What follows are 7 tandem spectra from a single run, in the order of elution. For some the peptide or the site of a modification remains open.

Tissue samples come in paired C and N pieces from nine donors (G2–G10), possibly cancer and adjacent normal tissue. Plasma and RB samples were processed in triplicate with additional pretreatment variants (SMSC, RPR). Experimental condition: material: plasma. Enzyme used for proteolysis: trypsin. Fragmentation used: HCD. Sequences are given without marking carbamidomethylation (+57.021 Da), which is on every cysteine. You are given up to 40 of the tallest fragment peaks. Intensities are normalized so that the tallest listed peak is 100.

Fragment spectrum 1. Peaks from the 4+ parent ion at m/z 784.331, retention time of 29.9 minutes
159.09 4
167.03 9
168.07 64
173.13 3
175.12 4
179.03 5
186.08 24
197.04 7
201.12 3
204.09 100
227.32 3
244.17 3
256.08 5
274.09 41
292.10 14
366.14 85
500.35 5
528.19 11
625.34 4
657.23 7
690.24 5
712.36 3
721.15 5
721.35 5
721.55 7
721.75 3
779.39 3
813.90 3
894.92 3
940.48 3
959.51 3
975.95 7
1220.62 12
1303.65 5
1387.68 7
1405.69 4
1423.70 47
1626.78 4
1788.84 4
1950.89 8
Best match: NFTENDLLVR carrying about 1914 Da of N-glycan of unsettled composition, 90%
Explained peaks: 175.12 -> y1 | 500.35 -> y4 | 959.51 -> y8 | 168.07 -> HexNAc-2H2O oxonium | 186.08 -> HexNAc-H2O oxonium | 204.09 -> HexNAc oxonium | 274.09 -> NeuAc-H2O oxonium | 292.10 -> NeuAc oxonium | 366.14 -> HexHexNAc oxonium | 528.19 -> Hex2HexNAc oxonium | 657.23 -> HexHexNAcNeuAc oxonium | 712.36 -> Y1(2+) | 813.90 -> Y2(2+) | 894.92 -> Y3(2+) | 975.95 -> Y4(2+) | 1220.62 -> Y0 | 1423.70 -> Y1 | 1626.78 -> Y2 | 1788.84 -> Y3 | 1950.89 -> Y4

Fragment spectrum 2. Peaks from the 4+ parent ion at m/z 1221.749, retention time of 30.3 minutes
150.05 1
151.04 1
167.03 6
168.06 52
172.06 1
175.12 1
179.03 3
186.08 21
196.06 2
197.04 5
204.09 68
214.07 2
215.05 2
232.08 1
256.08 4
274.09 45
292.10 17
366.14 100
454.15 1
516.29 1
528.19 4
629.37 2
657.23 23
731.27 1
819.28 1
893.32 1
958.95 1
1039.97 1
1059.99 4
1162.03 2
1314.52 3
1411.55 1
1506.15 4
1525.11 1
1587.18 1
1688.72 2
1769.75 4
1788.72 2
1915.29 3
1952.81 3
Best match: none found

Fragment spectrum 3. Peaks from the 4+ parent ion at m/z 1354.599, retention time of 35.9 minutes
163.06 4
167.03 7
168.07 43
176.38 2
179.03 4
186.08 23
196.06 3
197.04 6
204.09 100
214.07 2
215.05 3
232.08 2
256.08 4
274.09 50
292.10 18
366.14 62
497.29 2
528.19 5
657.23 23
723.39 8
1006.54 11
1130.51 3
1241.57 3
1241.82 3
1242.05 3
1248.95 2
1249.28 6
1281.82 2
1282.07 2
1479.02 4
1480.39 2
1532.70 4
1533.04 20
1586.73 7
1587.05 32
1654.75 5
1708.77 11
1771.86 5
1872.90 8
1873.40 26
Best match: unassigned

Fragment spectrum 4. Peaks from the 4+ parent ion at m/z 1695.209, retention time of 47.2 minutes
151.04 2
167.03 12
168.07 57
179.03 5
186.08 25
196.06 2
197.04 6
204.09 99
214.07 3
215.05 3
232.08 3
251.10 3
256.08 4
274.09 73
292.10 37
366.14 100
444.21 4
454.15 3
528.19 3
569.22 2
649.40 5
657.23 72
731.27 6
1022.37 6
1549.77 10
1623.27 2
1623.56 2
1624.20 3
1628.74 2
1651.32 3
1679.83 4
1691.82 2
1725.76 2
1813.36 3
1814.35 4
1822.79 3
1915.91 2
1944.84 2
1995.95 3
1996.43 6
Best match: unknown

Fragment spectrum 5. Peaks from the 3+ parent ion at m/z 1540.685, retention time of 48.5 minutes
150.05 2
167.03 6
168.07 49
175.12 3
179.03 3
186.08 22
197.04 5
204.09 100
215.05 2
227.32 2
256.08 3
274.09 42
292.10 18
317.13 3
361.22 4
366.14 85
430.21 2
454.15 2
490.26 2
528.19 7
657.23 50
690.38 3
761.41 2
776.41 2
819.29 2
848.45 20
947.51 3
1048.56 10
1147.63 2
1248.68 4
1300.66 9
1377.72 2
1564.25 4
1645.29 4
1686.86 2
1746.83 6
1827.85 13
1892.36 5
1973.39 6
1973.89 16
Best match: GCVLLSYLNETVTVSASLESVR carrying about 2223 Da of N-glycan of unsettled composition, 90%
Explained peaks: 175.12 -> y1 | 361.22 -> y3 | 490.26 -> y4 | 690.38 -> y6 | 761.41 -> y7 | 848.45 -> y8 | 947.51 -> y9 | 1048.56 -> y10 | 1147.63 -> y11 | 1248.68 -> y12 | 1377.72 -> y13 | 317.13 -> b3 | 430.21 -> b4 | 168.07 -> HexNAc-2H2O oxonium | 186.08 -> HexNAc-H2O oxonium | 204.09 -> HexNAc oxonium | 366.14 -> HexHexNAc oxonium | 528.19 -> Hex2HexNAc oxonium | 1300.66 -> Y1(2+) | 1564.25 -> Y4(2+) | 1645.29 -> Y5(2+)

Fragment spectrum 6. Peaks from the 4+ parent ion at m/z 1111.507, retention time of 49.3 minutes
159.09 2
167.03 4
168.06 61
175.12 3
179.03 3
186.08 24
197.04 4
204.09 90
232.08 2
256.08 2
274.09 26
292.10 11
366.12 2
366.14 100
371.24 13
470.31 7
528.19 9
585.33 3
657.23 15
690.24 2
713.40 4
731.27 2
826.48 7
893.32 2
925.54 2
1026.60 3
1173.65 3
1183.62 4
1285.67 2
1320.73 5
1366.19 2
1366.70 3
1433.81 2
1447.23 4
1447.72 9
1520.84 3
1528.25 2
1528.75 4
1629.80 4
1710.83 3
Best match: VSN[Glycan:HexNAc5Hex6NeuAc1]QTLSLFFTVLQDVPVR isolated at M+1, 90%
Explained peaks: 175.12 -> y1 | 371.24 -> y3 | 470.31 -> y4 | 585.33 -> y5 | 713.40 -> y6 | 826.48 -> y7 | 925.54 -> y8 | 1026.60 -> y9 | 1173.65 -> y10 | 1320.73 -> y11 | 1433.81 -> y12 | 1520.84 -> y13 | 168.06 -> HexNAc-2H2O oxonium | 186.08 -> HexNAc-H2O oxonium | 204.09 -> HexNAc oxonium | 274.09 -> NeuAc-H2O oxonium | 292.10 -> NeuAc oxonium | 366.14 -> HexHexNAc oxonium | 528.19 -> Hex2HexNAc oxonium | 657.23 -> HexHexNAcNeuAc oxonium | 1183.62 -> Y1(2+) | 1366.19 -> Y3(2+) | 1447.23 -> Y4(2+) | 1528.25 -> Y5(2+) | 1366.70 -> Y3(2+) iso1 | 1447.72 -> Y4(2+) iso1 | 1528.75 -> Y5(2+) iso1

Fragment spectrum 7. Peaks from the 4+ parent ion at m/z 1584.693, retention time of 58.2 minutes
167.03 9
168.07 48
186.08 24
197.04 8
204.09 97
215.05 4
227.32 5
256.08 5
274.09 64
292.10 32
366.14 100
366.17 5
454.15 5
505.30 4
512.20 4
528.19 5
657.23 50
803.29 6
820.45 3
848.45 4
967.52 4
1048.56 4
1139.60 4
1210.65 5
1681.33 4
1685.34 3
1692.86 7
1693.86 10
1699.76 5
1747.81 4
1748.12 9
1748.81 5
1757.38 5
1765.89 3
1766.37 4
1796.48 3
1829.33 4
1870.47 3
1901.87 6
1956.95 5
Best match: no confident match